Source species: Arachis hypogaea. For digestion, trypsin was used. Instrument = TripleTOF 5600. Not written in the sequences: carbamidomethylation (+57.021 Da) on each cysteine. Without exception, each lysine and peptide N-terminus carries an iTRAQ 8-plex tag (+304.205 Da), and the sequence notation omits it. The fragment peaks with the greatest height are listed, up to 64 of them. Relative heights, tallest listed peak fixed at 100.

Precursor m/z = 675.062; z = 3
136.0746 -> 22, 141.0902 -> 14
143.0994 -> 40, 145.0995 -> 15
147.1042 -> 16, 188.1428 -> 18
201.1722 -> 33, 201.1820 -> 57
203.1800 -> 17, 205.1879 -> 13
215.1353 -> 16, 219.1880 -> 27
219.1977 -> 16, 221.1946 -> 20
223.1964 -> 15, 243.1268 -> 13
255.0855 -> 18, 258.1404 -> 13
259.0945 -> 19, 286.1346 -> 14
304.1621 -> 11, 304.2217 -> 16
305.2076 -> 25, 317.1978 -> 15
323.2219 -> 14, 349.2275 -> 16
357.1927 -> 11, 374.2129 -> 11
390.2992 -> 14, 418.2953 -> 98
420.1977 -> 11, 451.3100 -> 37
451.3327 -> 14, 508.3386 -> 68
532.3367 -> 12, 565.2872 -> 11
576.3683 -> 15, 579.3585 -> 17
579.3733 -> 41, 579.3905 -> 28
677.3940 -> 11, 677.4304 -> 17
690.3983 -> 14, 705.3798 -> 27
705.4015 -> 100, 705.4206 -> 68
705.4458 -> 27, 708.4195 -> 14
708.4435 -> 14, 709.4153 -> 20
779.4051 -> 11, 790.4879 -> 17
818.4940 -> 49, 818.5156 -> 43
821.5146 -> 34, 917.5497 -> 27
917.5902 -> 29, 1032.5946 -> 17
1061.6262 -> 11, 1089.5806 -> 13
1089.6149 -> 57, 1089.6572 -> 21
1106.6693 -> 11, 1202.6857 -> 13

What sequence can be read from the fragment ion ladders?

The precursor at m/z 675.062, charge 3+, has a neutral mass of 2022.164 Da.

In the y series, reading runs from the C-terminus and begins at water plus a proton (19.018):
y1 451.3100: +432.2922 = K(+304.21)
y2 508.3386: +57.0286 = G
y3 579.3733: +71.0347 = A
y4 708.4195: +129.0462 = E
y5 821.5146: +113.0951 = L/I
From the last y ion to the whole peptide (MH+): 1201.66 = a gap of unknown composition

b series, read from the N-terminus, starting from a proton (1.007):
b1 418.2953: +417.2880 = L/I with the terminal +304.21
b3 576.3683: +158.0730 = a gap (could be A + S, or G + T, in either order)
b4 705.4015: +129.0332 = E
b5 818.4940: +113.0925 = L/I
b6 917.5497: +99.0557 = V
b7 1032.5946: +115.0449 = possibly D
b8 1089.6149: +57.0203 = G
b9 1202.6857: +113.0708 = L/I

Combined: L(158.0730 Da)ELV(115.0449 Da)GLLEAGK. These steps give only the mass of each gap. I and L are not distinguished.

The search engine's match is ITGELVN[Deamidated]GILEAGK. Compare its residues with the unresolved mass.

158.0730: TG, 158.069 by calculation
115.0449: N[Deamidated], 115.027 by calculation
Calculated mass 2022.182 Da; observed 2022.164 Da.

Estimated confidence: 99%
Ions assigned: a1 at 390.2992 | b1 at 418.2953 | y1 at 451.3100 | y2 at 508.3386 | b3 at 576.3683 | y3 at 579.3733 | y4-H2O at 690.3983 | b4 at 705.4015 | y4 at 708.4195 | b5 at 818.4940 | y5 at 821.5146 | b6 at 917.5497 | b7 at 1032.5946 | b8 at 1089.6149 | b9 at 1202.6857